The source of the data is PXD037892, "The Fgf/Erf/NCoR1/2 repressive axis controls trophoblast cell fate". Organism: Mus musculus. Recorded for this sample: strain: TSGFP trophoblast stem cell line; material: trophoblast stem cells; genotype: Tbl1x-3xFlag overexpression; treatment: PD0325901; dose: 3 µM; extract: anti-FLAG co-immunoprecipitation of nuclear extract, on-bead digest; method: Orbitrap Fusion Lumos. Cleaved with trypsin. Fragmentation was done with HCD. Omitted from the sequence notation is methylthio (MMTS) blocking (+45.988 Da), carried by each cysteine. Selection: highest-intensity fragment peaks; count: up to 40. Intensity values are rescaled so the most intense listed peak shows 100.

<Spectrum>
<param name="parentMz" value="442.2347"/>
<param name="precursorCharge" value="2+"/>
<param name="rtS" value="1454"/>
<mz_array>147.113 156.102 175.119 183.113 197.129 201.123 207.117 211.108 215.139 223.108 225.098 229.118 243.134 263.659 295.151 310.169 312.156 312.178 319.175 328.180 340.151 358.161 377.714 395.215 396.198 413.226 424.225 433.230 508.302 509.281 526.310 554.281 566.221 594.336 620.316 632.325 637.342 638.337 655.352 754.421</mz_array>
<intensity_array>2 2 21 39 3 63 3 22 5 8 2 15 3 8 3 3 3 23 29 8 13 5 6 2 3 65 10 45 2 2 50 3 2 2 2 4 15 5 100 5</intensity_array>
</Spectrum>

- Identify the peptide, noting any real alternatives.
  EVELTHR (99%)

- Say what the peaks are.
  175.119 → y1
312.178 → y2
413.226 → y3
526.310 → y4
263.659 → y4++
655.352 → y5
328.180 → y5++
754.421 → y6
377.714 → y6++
229.118 → b2
358.161 → b3
295.151 → y2-NH3
395.215 → y3-H2O
396.198 → y3-NH3
508.302 → y4-H2O
509.281 → y4-NH3
637.342 → y5-H2O
319.175 → y5-H2O++
211.108 → b2-H2O
340.151 → b3-H2O
554.281 → b5-H2O
201.123 → a2
433.230 → parent-H2O++
197.129 → int(LT-H2O)
215.139 → int(LT)
243.134 → int(EL)

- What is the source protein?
  U4/U6 small nuclear ribonucleoprotein Prp3 (Prpf3, Q922U1), residues 271 to 277.

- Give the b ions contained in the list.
  b2 and b3.

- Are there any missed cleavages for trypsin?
  There are none.

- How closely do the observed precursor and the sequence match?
  We calculate m/z 442.2352, so the error is -1.2 ppm.